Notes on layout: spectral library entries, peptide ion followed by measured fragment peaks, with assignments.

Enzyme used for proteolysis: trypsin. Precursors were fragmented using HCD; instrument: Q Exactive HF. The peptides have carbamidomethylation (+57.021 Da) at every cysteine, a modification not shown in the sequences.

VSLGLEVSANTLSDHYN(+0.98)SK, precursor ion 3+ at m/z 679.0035
ion 120.081: 37
ion 129.102: 41 (y1-H2O)
ion 130.065: 8
ion 130.086: 14 (y1-NH3)
ion 136.075: 100 (imm(Y))
ion 143.118: 19
ion 144.080: 15
ion 147.113: 32 (y1)
ion 159.076: 8
ion 159.092: 18
ion 159.113: 12 (a2)
ion 169.133: 14
ion 171.112: 22
ion 173.128: 19
ion 175.119: 15
ion 183.149: 10
ion 186.123: 10
ion 187.107: 17 (b2)
ion 197.128: 11
ion 199.180: 8
ion 201.123: 26
ion 211.144: 12
ion 215.139: 10
ion 217.081: 10
ion 226.156: 12
ion 229.117: 11
ion 234.145: 20 (y2)
ion 243.133: 7
ion 244.165: 98
ion 258.146: 11 (int. SLG)
ion 260.196: 7
ion 261.157: 7
ion 285.137: 9
ion 300.155: 12 (int. GLE)
ion 303.144: 20
ion 304.128: 23
ion 322.139: 40
ion 357.257: 8
ion 417.211: 11
ion 450.213: 11
ion 485.250: 9
ion 513.247: 8
ion 621.837: 12
ion 649.294: 11 (y5)
ion 657.357: 9
ion 659.364: 8
ion 660.356: 9
ion 669.297: 10 (y12 2+)
ion 690.379: 8
ion 773.343: 10
ion 851.351: 15 (y7)
ion 857.446: 11
ion 886.429: 12
ion 918.492: 11
ion 924.606: 9
ion 964.428: 9 (y8)
ion 974.568: 8
ion 1020.499: 9
ion 1046.542: 15
ion 1065.481: 8 (y9)
ion 1145.621: 8
ion 1179.543: 8
ion 1250.570: 10 (y11)
ion 1337.605: 18 (y12)
Probability: 0.95

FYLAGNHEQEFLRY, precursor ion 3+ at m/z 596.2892
ion 120.081: 100 (imm(F))
ion 129.102: 8
ion 130.086: 3
ion 136.075: 89 (imm(Y))
ion 143.118: 3
ion 147.113: 5
ion 157.133: 7 (int. LA-CO)
ion 159.092: 4
ion 173.128: 4
ion 175.119: 5
ion 185.128: 5 (int. LA)
ion 185.164: 4
ion 187.107: 5
ion 199.180: 4
ion 201.123: 4
ion 249.159: 8 (int. YL-CO)
ion 267.109: 2 (int. HE)
ion 272.173: 2
ion 277.154: 3 (int. YL)
ion 283.144: 64 (a2)
ion 311.138: 19 (b2)
ion 321.155: 3 (y2-NH3)
ion 338.182: 5 (y2)
ion 352.173: 4
ion 380.166: 3 (int. AGNH)
ion 451.267: 3 (y3)
ion 465.257: 3
ion 493.254: 3
ion 509.207: 4 (int. NHEQ)
ion 561.272: 15 (y8 2+)
ion 565.269: 2
ion 592.274: 4
ion 592.766: 2
ion 598.335: 9 (y4)
ion 600.790: 5
ion 601.278: 6
ion 618.293: 3 (y9 2+)
ion 622.291: 3
ion 629.286: 3
ion 638.290: 6 (y10-NH3 2+)
ion 646.803: 12 (y10 2+)
ion 648.328: 3
ion 648.824: 3
ion 657.332: 5
ion 673.314: 3 (y11-H2O 2+)
ion 673.811: 10 (y11-NH3 2+)
ion 682.322: 29 (y11 2+)
ion 686.367: 3
ion 721.846: 3
ion 727.378: 8 (y5)
ion 729.864: 4 (y12-H2O 2+)
ion 730.354: 11 (y12-NH3 2+)
ion 738.864: 27 (y12 2+)
ion 820.398: 6 (y13 2+)
ion 838.412: 2 (y6-NH3)
ion 855.435: 19 (y6)
ion 864.408: 3
ion 965.498: 3
ion 966.477: 4
ion 984.477: 24 (y7)
ion 1026.473: 2
ion 1121.536: 8 (y8)
ion 1292.597: 5 (y10)
ion 1363.637: 3 (y11)
Probability: 0.99

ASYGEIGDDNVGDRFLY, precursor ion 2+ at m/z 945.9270
ion 120.081: 14 (imm(F))
ion 129.102: 11
ion 136.076: 100 (imm(Y))
ion 147.112: 9
ion 159.076: 8 (b2)
ion 159.092: 9
ion 169.097: 9
ion 173.128: 7
ion 175.119: 9
ion 187.071: 9 (int. GE)
ion 201.123: 7
ion 212.103: 10
ion 221.092: 12 (int. YG)
ion 223.107: 6
ion 240.134: 8
ion 258.108: 6
ion 283.140: 9
ion 300.157: 8 (int. GEI)
ion 304.129: 12 (b3-H2O)
ion 308.124: 5 (int. SYG)
ion 322.141: 5 (b3)
ion 350.134: 24 (int. YGE)
ion 379.160: 9 (b4)
ion 411.199: 9
ion 437.166: 7 (int. SYGE)
ion 480.207: 7 (a5)
ion 490.190: 11 (b5-H2O)
ion 508.203: 15 (b5)
ion 576.268: 5
ion 598.336: 14 (y4)
ion 603.275: 5 (b6-H2O)
ion 681.331: 10
ion 710.355: 6
ion 713.361: 5 (y5)
ion 723.371: 6
ion 770.383: 33 (y6)
ion 794.407: 6
ion 823.440: 5
ion 869.450: 9 (y7)
ion 937.471: 5
ion 976.407: 5
ion 978.513: 7
ion 983.494: 25 (y8)
ion 994.443: 11
ion 1062.500: 6
ion 1066.544: 6
ion 1089.501: 9
ion 1098.519: 23 (y9)
ion 1202.575: 8
ion 1213.570: 20
ion 1224.607: 8
ion 1225.612: 16
ion 1253.550: 5 (y11-NH3)
ion 1270.567: 93 (y11)
ion 1289.625: 8
ion 1324.660: 5
ion 1331.621: 5
ion 1380.708: 9
ion 1381.704: 22
ion 1383.654: 37 (y12)
ion 1480.770: 9
ion 1512.696: 8 (y13)
ion 1533.687: 5
ion 1569.718: 19 (y14)
Probability: 0.99

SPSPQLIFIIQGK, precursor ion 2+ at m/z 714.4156
ion 120.081: 89 (imm(F))
ion 129.102: 50 (y1-H2O)
ion 130.086: 15 (y1-NH3)
ion 136.076: 62
ion 147.113: 33 (y1)
ion 157.097: 91 (a2)
ion 159.092: 18
ion 169.133: 21
ion 175.119: 25
ion 185.092: 100 (b2)
ion 185.164: 13
ion 187.144: 17
ion 197.128: 34
ion 199.180: 25 (int. LI-CO)
ion 200.139: 27
ion 201.124: 17
ion 204.134: 49 (y2)
ion 207.112: 17
ion 212.103: 15
ion 213.160: 16
ion 221.128: 14
ion 226.118: 65 (int. PQ)
ion 227.175: 21 (int. LI)
ion 228.133: 19
ion 242.150: 16 (int. QL)
ion 254.114: 18 (b3-H2O)
ion 261.159: 17 (int. IF)
ion 272.125: 38 (b3)
ion 295.139: 13
ion 314.182: 22 (y3-H2O)
ion 315.167: 26 (y3-NH3)
ion 332.193: 46 (y3)
ion 339.203: 44 (int. PQL)
ion 374.243: 20 (int. LIF)
ion 426.234: 15 (int. SPQL)
ion 445.277: 61 (y4)
ion 452.288: 23 (int. PQLI)
ion 558.362: 21 (y5)
ion 570.353: 13
ion 578.858: 63 (y10 2+)
ion 599.357: 20 (int. PQLIF)
ion 607.829: 18
ion 673.397: 15
ion 705.430: 77 (y6)
ion 712.446: 21
ion 753.383: 18
ion 818.514: 55 (y7)
ion 848.460: 22
ion 859.452: 50
ion 870.468: 14 (b8)
ion 931.599: 56 (y8)
ion 939.451: 13
ion 957.472: 15
ion 958.519: 37
ion 979.497: 19
ion 983.560: 13 (b9)
ion 984.575: 18
ion 1002.540: 15
ion 1015.549: 16
ion 1059.654: 21 (y9)
ion 1117.542: 13
ion 1156.709: 54 (y10)
ion 1194.600: 23
ion 1243.736: 28 (y11)
Probability: 0.99

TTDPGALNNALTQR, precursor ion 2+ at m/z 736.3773
ion 120.081: 5
ion 128.294: 3
ion 129.102: 6
ion 130.086: 13
ion 136.075: 5
ion 141.065: 4
ion 147.113: 4
ion 155.081: 15 (int. PG)
ion 157.097: 7
ion 172.108: 3
ion 175.106: 9 (a2)
ion 175.119: 10 (y1)
ion 185.092: 30 (b2-H2O)
ion 203.102: 10 (b2)
ion 213.087: 7 (int. DP)
ion 226.118: 28 (int. PGA)
ion 228.134: 3 (int. LN)
ion 256.093: 4
ion 270.108: 12 (int. DPG)
ion 298.102: 3
ion 300.119: 18 (b3-H2O)
ion 303.177: 8 (y2)
ion 311.207: 9
ion 313.150: 3
ion 318.129: 9 (b3)
ion 339.203: 8 (int. PGAL)
ion 341.145: 12 (int. DPGA)
ion 404.225: 23 (y3)
ion 436.223: 4
ion 453.248: 4 (int. PGALN)
ion 454.227: 4
ion 491.257: 4
ion 517.308: 17 (y4)
ion 525.230: 4 (b6-H2O)
ion 543.239: 10 (b6)
ion 550.261: 4
ion 568.813: 3 (y11-H2O 2+)
ion 569.305: 9 (y11-NH3 2+)
ion 577.816: 100 (y11 2+)
ion 588.346: 18 (y5)
ion 620.302: 7
ion 626.819: 4 (y12-NH3 2+)
ion 635.329: 6 (y12 2+)
ion 638.322: 5
ion 656.324: 5 (b7)
ion 665.442: 3
ion 702.388: 25 (y6)
ion 733.384: 6
ion 753.324: 4
ion 799.406: 6 (y7-NH3)
ion 816.431: 66 (y7)
ion 822.399: 4
ion 834.431: 16
ion 912.490: 4 (y8-NH3)
ion 929.515: 61 (y8)
ion 997.493: 14
ion 1000.551: 24 (y9)
ion 1040.546: 3 (y10-NH3)
ion 1057.574: 41 (y10)
ion 1128.530: 4
ion 1137.600: 5 (y11-NH3)
ion 1154.625: 74 (y11)
ion 1170.542: 4
ion 1269.651: 16 (y12)
Probability: 0.99

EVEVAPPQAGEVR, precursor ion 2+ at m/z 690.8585
ion 129.102: 5
ion 136.076: 5
ion 147.112: 2
ion 159.091: 6
ion 171.149: 3
ion 175.119: 7 (y1)
ion 180.077: 3
ion 183.113: 11
ion 189.087: 4
ion 201.088: 3
ion 201.123: 21 (a2)
ion 208.071: 10
ion 211.107: 10 (b2-H2O)
ion 217.081: 3
ion 229.118: 20 (b2)
ion 274.187: 5 (y2)
ion 300.155: 5 (int. EVA)
ion 312.155: 2
ion 321.157: 3
ion 340.150: 14 (b3-H2O)
ion 358.161: 22 (b3)
ion 378.703: 5 (y7 2+)
ion 411.230: 4
ion 427.229: 34 (y8 2+)
ion 429.191: 5
ion 439.219: 5 (b4-H2O)
ion 439.733: 5
ion 449.214: 4
ion 457.229: 7 (b4)
ion 474.243: 2
ion 513.315: 9
ion 528.264: 2 (b5)
ion 580.263: 3
ion 627.358: 6
ion 659.345: 2 (y6)
ion 665.796: 4
ion 679.333: 2
ion 684.994: 3
ion 685.323: 7
ion 685.654: 3
ion 703.310: 2
ion 722.819: 2
ion 729.352: 4
ion 741.400: 11
ion 756.399: 13 (y7)
ion 775.367: 2
ion 802.373: 2
ion 835.442: 2 (y8-H2O)
ion 836.434: 5
ion 853.452: 100 (y8)
ion 864.421: 2
ion 878.457: 4
ion 892.414: 6
ion 924.489: 35 (y9)
ion 933.419: 4
ion 993.487: 4
ion 1023.557: 11 (y10)
ion 1044.458: 2
ion 1050.502: 2
ion 1061.476: 5
ion 1072.581: 3
ion 1078.497: 3
ion 1152.599: 8 (y11)
ion 1193.522: 8
Probability: 0.99